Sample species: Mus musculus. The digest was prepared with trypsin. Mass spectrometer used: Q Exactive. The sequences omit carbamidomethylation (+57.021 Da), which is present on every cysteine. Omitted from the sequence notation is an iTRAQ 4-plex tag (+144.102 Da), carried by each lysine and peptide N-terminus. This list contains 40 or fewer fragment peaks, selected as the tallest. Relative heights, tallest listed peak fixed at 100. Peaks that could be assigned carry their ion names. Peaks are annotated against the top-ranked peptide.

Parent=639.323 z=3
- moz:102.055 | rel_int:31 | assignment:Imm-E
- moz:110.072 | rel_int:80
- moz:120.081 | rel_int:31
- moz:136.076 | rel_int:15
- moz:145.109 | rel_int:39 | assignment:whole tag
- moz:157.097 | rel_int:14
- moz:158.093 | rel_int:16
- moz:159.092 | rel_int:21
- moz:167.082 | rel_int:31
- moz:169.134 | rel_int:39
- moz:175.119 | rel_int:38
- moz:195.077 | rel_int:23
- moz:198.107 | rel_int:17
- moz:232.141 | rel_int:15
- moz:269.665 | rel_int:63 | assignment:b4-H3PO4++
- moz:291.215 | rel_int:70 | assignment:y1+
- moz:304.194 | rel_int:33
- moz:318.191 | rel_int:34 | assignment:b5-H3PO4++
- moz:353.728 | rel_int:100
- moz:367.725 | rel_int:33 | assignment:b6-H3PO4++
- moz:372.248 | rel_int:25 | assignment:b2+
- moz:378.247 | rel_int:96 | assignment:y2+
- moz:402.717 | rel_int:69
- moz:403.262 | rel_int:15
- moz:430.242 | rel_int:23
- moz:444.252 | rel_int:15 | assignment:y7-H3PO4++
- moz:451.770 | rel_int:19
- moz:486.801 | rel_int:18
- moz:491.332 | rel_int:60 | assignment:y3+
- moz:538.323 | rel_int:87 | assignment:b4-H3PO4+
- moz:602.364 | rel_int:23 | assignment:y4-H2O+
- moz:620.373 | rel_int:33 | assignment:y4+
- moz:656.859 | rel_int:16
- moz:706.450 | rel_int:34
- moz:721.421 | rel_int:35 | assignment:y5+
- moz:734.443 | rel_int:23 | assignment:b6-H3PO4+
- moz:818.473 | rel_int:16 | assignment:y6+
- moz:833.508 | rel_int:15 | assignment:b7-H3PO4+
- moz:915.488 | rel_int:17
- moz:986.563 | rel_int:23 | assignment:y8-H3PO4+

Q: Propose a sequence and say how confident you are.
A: RAPS[Phospho]PVVS[Phospho]PTELSK (very strong, 99%)